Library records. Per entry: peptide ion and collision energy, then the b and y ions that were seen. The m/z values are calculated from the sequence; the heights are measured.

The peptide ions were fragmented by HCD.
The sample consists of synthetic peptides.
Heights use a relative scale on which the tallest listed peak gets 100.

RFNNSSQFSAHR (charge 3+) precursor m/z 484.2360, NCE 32
156.593 2 y2++
175.119 34 y1
192.111 2 y3++
235.627 11 y4++
266.635 4 b4++
304.177 7 b2
309.161 6 y5++
310.151 8 b5++
312.178 15 y2
383.215 29 y3
416.707 3 y7++
418.220 22 b3
460.223 2 y8++
470.247 88 y4
491.230 2 b8++
532.263 48 b4
617.315 100 y5
619.295 35 b5
647.800 2 y11++
706.327 27 b6
745.374 30 y6
832.406 12 y7
834.385 33 b7
981.454 2 b8

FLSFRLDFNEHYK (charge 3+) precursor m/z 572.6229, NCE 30
147.113 3 y1
261.160 9 b2
310.176 10 y2
419.198 2 y6++
447.235 5 y3
684.838 4 y10++
690.321 2 y5
728.354 100 y11++
784.896 28 y12++
837.389 4 y6
879.472 1 b7

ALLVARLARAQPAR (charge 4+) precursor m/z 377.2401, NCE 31
175.119 6 y1
185.128 4 b2
343.209 3 y3
370.560 3 y10+++
403.583 17 y11+++
441.277 100 y12+++
478.972 22 y13+++
542.305 2 y5

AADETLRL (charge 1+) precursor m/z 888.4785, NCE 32
258.108 7 b3
288.203 11 y2
387.151 13 b4
401.287 11 y3
488.199 15 b5
502.335 35 y4
631.377 100 y5
746.404 7 y6
757.384 25 b7

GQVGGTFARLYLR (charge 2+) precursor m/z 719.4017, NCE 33
175.119 71 y1
186.087 100 b2
285.156 10 b3
288.203 6 y2
342.177 2 b4
396.248 2 y6++
451.266 8 y3
469.782 5 y7++
520.306 2 y8++
548.817 4 y9++
564.350 13 y4
577.327 9 y10++
626.862 14 y11++
632.346 1 b12++
690.891 4 y12++
791.489 1 y6
874.453 6 b9
938.557 1 y7
987.537 3 b10
1096.626 4 y9
1150.600 8 b11
1153.648 6 y10
1252.716 3 y11
1263.684 21 b12

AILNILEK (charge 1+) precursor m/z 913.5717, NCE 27
185.128 10 b2
298.213 11 b3
389.239 48 y3
412.255 100 b4
502.324 22 y4
525.340 94 b5
616.366 41 y5
638.424 42 b6
729.451 50 y6
767.466 21 b7

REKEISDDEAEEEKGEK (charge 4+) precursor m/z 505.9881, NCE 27
328.690 50 b5++
487.233 25 b8++
551.754 25 b9++
582.257 25 y10++
587.273 50 b10++
625.613 25 b16+++
639.770 25 y11++
651.794 25 b11++
683.286 100 y12++